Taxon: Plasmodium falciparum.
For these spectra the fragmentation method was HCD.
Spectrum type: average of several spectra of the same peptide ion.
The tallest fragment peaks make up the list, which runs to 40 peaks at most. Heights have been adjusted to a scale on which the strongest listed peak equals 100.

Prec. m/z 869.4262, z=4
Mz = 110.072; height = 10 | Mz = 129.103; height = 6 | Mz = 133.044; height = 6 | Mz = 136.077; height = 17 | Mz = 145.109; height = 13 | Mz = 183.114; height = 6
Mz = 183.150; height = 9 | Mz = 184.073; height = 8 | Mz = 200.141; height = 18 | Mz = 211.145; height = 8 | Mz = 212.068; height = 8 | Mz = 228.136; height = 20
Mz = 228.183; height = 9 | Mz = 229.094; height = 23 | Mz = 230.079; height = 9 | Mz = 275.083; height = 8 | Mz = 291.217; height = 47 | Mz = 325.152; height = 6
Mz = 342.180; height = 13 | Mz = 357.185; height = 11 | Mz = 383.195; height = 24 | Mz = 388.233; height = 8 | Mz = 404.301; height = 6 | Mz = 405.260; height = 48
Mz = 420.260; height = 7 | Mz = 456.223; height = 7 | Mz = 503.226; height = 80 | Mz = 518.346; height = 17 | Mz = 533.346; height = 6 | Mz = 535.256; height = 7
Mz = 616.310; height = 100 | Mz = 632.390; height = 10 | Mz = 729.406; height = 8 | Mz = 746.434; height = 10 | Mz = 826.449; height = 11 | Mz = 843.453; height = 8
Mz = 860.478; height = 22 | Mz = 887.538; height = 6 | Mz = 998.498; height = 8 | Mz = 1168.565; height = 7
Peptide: (itraq4)-NEDIPLGDSTININNINDMC(cam)NINNNINK(itraq4)
ID confidence: 0.90
Mods: an iTRAQ 4-plex tag on the N-terminus, carbamidomethylation on C20 and an iTRAQ 4-plex tag on K28 | Molecular formula: C137[13C]6H236N42[15N]2O52S2 | Theoretical neutral mass: 3473.6759 Da
Peaks accounted for:
Mz = 110.072; height = 10; ann = ? | Mz = 129.103; height = 6; ann = ? | Mz = 133.044; height = 6; ann = immonium C(cam) | Mz = 136.077; height = 17; ann = ? | Mz = 145.109; height = 13; ann = cleaved tag | Mz = 183.114; height = 6; ann = ?
Mz = 183.150; height = 9; ann = int. IP-CO | Mz = 184.073; height = 8; ann = ? | Mz = 200.141; height = 18; ann = int. IN-CO | Mz = 211.145; height = 8; ann = int. IP | Mz = 212.068; height = 8; ann = ? | Mz = 228.136; height = 20; ann = int. IN
Mz = 228.183; height = 9; ann = ? | Mz = 229.094; height = 23; ann = int. NN | Mz = 230.079; height = 9; ann = int. ND | Mz = 275.083; height = 8; ann = int. C(cam)N | Mz = 291.217; height = 47; ann = y1 | Mz = 325.152; height = 6; ann = ?
Mz = 342.180; height = 13; ann = int. NIN | Mz = 357.185; height = 11; ann = ? | Mz = 383.195; height = 24; ann = int. PLGD | Mz = 388.233; height = 8; ann = y2-NH3 | Mz = 404.301; height = 6; ann = ? | Mz = 405.260; height = 48; ann = y2
Mz = 420.260; height = 7; ann = ? | Mz = 456.223; height = 7; ann = int. NINN | Mz = 503.226; height = 80; ann = b3 | Mz = 518.346; height = 17; ann = y3 | Mz = 533.346; height = 6; ann = ? | Mz = 535.256; height = 7; ann = ?
Mz = 616.310; height = 100; ann = b4 | Mz = 632.390; height = 10; ann = y4 | Mz = 729.406; height = 8; ann = y5-NH3 | Mz = 746.434; height = 10; ann = y5 | Mz = 826.449; height = 11; ann = b6 | Mz = 843.453; height = 8; ann = y6-NH3
Mz = 860.478; height = 22; ann = y6 | Mz = 887.538; height = 6; ann = ? | Mz = 998.498; height = 8; ann = b8 | Mz = 1168.565; height = 7; ann = b10-H2O